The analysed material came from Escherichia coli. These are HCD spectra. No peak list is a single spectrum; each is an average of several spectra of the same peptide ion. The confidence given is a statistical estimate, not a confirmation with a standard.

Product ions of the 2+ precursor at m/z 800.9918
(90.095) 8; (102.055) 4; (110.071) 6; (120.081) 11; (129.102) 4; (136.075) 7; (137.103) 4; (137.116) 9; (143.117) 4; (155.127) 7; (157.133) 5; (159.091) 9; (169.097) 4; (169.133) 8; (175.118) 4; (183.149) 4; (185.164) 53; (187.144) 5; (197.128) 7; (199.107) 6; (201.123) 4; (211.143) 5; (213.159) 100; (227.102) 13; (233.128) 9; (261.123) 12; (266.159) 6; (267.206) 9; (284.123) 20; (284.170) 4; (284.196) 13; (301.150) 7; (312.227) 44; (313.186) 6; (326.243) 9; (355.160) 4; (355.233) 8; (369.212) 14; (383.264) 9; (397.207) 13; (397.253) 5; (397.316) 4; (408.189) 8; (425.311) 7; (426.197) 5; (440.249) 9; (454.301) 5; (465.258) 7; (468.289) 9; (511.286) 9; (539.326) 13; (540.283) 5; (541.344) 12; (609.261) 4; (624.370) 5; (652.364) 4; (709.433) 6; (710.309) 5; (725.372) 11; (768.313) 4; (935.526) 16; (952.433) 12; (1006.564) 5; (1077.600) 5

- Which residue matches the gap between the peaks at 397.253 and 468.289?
  Gap: 71.036 | Match: alanine (A) | Residue mass: 71.037

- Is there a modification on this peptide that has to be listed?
  Yes, specifically a heavy SILAC label on K16.

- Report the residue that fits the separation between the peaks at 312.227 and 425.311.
  Spacing 113.084 -> leucine or isoleucine (L/I), residue mass 113.084.

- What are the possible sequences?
  VLVLVAAPEGIAALEK(+8) (99%)

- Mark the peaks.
  102.055 E immonium
137.116 y1-H2O
155.127 y1
169.097 internal-AP
185.164 a2
199.107 internal-PE-CO
213.159 b2
227.102 internal-PE
266.159 y2-H2O
284.123 internal-PEG
284.170 y2
284.196 internal-LVA
312.227 b3
313.186 internal-GIAA
326.243 internal-LVL
355.160 internal-APEG
355.233 internal-LVAA
383.264 internal-VLVA
397.207 internal-PEGI
397.253 y3
397.316 a4
425.311 b4
468.289 y4
539.326 y5
709.433 y7
935.526 y9
1006.564 y10
1077.600 y11